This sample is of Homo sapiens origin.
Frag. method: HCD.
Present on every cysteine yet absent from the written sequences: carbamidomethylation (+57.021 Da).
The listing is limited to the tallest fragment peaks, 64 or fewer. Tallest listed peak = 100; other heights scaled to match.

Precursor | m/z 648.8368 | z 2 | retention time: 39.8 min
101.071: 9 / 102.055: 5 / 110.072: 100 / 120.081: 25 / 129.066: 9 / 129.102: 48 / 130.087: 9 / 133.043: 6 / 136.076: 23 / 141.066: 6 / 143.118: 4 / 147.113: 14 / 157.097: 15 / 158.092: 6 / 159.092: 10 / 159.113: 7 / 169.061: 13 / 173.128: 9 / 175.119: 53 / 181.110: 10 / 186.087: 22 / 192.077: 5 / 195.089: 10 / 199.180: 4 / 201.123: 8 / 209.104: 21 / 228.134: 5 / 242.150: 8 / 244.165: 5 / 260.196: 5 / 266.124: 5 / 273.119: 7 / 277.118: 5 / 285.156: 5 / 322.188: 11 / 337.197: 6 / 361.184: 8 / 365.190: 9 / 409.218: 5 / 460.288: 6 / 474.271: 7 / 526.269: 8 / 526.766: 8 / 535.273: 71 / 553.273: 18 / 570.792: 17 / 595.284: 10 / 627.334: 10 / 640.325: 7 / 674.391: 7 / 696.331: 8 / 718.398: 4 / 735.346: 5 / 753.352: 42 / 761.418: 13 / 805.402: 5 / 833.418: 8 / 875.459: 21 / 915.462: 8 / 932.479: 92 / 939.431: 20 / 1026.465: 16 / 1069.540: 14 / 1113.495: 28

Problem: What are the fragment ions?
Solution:
- immonium H, 110.072
- a1, 129.102
- b1, 157.097
- y1-NH3, 158.092
- int(SI-CO), 173.128
- y1, 175.119
- int(AH-CO), 181.110
- int(HG), 195.089
- int(SI), 201.123
- int(AH), 209.104
- b2, 228.134
- int(AHG), 266.124
- y2-NH3, 273.119
- a3, 337.197
- y3, 361.184
- b3, 365.190
- y4, 474.271
- y10-H2O++, 526.269
- y10-NH3++, 526.766
- y10++, 535.273
- b11-NH3++, 553.273
- y11++, 570.792
- p-NH3++, 640.325
- y7, 761.418
- b8-H2O, 805.402
- y8, 875.459
- y9-NH3, 915.462
- y9, 932.479
- y10, 1069.540

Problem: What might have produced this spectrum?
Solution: (+43.01)-IAHGNSSIIADR 0.99

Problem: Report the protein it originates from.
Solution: C-1-tetrahydrofolate synthase, cytoplasmic (MTHFD1, P11586), residues 642 to 653.

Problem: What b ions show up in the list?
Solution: b1, b2 and b3.